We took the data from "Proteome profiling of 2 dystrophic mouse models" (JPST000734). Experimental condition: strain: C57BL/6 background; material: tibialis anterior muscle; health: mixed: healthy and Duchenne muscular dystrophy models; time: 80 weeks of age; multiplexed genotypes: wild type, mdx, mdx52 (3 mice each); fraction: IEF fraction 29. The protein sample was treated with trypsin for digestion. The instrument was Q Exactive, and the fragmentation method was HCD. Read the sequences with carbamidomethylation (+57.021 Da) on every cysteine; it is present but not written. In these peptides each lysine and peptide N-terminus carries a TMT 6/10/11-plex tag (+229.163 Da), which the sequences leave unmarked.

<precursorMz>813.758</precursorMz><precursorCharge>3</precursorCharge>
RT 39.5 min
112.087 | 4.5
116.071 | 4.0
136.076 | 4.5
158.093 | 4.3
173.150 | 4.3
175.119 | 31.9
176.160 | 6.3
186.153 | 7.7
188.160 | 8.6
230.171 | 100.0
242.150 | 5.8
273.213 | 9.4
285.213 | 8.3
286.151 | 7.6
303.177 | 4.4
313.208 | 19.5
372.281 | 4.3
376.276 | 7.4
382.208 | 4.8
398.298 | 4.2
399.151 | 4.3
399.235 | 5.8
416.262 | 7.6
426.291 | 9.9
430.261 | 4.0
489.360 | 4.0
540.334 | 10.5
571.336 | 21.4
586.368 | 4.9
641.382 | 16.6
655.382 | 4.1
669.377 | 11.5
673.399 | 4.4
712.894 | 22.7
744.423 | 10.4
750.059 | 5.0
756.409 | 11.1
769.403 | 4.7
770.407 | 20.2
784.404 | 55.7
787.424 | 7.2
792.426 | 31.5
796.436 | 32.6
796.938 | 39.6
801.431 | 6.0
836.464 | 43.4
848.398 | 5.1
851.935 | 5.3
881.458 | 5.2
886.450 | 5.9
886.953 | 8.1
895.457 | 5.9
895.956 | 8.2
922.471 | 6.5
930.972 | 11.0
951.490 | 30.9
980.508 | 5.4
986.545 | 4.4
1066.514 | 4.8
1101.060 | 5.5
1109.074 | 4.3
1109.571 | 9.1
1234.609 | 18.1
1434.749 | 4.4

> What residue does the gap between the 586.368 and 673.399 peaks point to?
Subtraction gives 87.031, which matches the residue mass of serine (S) (87.032).

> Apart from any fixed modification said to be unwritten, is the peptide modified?
Yes, specifically oxidation on M1.

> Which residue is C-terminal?
Residue: arginine (R).

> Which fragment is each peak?
175.12 y1, 303.18 y2, 416.26 y3, 586.37 y5, 673.40 y6, 836.46 y7, 951.49 y8, 1066.51 y9, 1234.61 y11, 796.44 y12++, 848.40 b5, 158.09 y1-NH3, 286.15 y2-NH3, 399.24 y3-NH3, 655.38 y6-H2O, 787.42 y12-H2O++, 426.29 b2-CH4SO, 540.33 b3-CH4SO, 669.38 b4-CH4SO, 784.40 b5-CH4SO, 792.43 prec-CH4SO+++, 399.15 internal-PADD, 641.38 internal-DKPA, 112.09 immonium R-NH3, 136.08 immonium Y, 230.17 cleaved tag, 796.94 y12++ M+1

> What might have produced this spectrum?
M[+15.9949]LNEDKPADDYSAVLQR
Confidence: 99%

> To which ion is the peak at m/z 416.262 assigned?
It is y3 at m/z 416.262: the last 3 residues (LQR), charge 1+.

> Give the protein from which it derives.
Sarcalumenin (Srl, Q7TQ48), residues 42 to 58.